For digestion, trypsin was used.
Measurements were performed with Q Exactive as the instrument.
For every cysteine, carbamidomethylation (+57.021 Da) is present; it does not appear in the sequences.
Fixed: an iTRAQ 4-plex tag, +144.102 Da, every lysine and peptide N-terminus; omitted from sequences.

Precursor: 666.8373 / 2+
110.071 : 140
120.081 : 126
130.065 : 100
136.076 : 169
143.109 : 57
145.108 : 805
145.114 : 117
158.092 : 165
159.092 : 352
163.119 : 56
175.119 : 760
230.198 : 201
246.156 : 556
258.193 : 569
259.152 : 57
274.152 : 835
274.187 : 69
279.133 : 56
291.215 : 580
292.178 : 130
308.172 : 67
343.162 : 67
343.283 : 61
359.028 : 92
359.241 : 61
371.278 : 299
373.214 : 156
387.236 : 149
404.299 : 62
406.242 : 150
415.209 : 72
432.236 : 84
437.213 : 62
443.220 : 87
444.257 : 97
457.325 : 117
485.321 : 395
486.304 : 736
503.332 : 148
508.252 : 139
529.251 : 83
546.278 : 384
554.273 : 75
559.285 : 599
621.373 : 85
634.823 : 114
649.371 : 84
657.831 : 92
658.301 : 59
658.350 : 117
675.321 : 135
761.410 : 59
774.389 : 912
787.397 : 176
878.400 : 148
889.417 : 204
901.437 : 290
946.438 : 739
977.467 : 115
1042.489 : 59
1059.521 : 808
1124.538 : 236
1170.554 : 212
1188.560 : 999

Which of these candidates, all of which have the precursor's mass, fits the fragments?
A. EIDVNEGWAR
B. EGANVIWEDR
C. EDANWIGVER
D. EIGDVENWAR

It's D: EIGDVENWAR.

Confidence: confident
Assigned peaks:
  175.119 y1
  246.156 y2
  432.236 y3
  546.278 y4
  675.321 y5
  774.389 y6
  889.417 y7
  946.438 y8
  1059.521 y9
  274.152 b1
  387.236 b2
  444.257 b3
  559.285 b4
  658.350 b5
  787.397 b6
  901.437 b7
  158.092 y1-17
  415.209 y3-17
  529.251 y4-17
  658.301 y5-17
  1042.489 y9-17
  359.241 a2
  657.831 p-18^2
  343.162 VEN internal
  159.092 imm. W
  145.108 whole tag